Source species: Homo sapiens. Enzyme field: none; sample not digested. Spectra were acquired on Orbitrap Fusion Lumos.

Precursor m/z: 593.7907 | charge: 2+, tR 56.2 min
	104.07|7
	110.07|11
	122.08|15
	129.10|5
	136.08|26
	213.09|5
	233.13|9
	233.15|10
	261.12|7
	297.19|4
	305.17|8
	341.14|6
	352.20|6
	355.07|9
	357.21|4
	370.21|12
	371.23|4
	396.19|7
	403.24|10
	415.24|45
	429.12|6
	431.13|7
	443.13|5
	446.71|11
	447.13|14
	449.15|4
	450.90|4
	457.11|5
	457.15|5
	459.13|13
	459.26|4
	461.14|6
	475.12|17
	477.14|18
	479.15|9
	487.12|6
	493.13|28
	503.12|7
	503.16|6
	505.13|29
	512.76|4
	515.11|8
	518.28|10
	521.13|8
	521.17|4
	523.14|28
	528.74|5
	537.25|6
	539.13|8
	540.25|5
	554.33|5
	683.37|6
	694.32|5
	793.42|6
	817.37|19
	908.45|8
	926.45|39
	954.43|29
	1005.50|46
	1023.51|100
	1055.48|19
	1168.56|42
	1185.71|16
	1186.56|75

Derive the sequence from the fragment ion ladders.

Precursor m/z 593.7907, charge 2+, neutral mass 1185.567 Da.

y series, read from the C-terminus, starting from water plus a proton (19.018):
y2 233.15: +214.13 = a gap that may be L/I + T (this step gives no order)
y3 370.21: +137.06 = H
y5 554.33: +184.12 = a gap that may be A + L/I (this step gives no order)
y6 683.37: +129.04 = E
y8 926.45: +243.08 = a gap that may be D + Q, or E + N (this step gives no order)
y9 1023.51: +97.06 = P
Whole peptide (MH+) minus the last y ion: 163.06 = Y

The b-ion series, read from the N-terminus, with a start of 1.007 (one proton):
b2 261.12: +260.11 = a gap that may be L/I + M(+15.99), or P + Y (this step gives no order)
b? 817.37: +556.25 = residues left unassigned
b? 954.43: +137.06 = H
b? 1055.48: +101.05 = T
End of the b ladder to MH+ - H2O: 113.08 = L/I

Sequence with mass gaps: YP<243.08>E<184.12>HTL. I and L are not distinguished.

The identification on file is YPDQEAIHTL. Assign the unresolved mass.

243.08 = DQ (calculated 243.086)
184.12 = AI (calculated 184.121)
Its calculated mass is 1185.567 Da, and the precursor gives 1185.567.

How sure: 99%
Fragment annotation:
imm H 110.07
imm Y 136.08
a_2+ 233.13
y_2+ 233.15
b_2+ 261.12
int. PDQ 341.14
y_3-H2O+ 352.20
y_3+ 370.21
y_5+ 554.33
y_6+ 683.37
y_7-H2O+ 793.42
b_7+ 817.37
y_8-H2O+ 908.45
y_8+ 926.45
b_8+ 954.43
y_9-H2O+ 1005.50
y_9+ 1023.51
b_9+ 1055.48